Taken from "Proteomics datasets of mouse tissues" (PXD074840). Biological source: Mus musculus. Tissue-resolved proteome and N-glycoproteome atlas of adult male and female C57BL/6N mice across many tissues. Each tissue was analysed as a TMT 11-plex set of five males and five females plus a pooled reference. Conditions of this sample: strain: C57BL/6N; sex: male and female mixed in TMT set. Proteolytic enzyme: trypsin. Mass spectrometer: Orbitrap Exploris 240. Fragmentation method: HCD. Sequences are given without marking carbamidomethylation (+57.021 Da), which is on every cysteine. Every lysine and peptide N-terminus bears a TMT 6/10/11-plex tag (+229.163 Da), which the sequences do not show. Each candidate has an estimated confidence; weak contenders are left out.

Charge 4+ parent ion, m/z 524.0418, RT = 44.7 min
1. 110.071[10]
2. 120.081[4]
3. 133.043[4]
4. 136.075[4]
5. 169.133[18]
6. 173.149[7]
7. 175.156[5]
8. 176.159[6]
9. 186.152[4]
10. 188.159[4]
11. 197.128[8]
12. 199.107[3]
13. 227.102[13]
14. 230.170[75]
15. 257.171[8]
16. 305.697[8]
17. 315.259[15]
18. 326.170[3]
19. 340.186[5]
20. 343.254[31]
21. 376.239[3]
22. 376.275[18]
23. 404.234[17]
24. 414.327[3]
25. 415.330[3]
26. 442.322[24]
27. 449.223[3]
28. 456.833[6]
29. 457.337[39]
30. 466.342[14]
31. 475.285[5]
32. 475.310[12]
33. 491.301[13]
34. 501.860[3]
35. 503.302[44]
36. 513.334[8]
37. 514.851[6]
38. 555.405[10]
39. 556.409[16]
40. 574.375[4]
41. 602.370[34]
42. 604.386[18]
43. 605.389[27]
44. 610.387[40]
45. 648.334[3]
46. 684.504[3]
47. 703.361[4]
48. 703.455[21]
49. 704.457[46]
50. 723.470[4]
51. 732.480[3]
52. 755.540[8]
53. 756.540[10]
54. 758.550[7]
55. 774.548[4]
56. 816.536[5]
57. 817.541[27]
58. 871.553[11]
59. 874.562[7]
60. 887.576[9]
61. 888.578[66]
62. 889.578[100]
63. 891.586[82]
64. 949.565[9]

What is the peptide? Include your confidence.
#1 SSVVPVEGCPELPHK - 99%

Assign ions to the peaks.
ion	m/z
Imm-H	110.071
Imm-C(cam)	133.043
cleaved tag	230.170
y2++	257.171
y3++	305.697
internal-PVE	326.170
internal-PEL	340.186
a2	376.239
y1	376.275
b2	404.234
y6++	475.285
a3	475.310
b3	503.302
y2	513.334
a4	574.375
b4	602.370
y3	610.387
y9++	648.334
y4	723.470
y6	949.565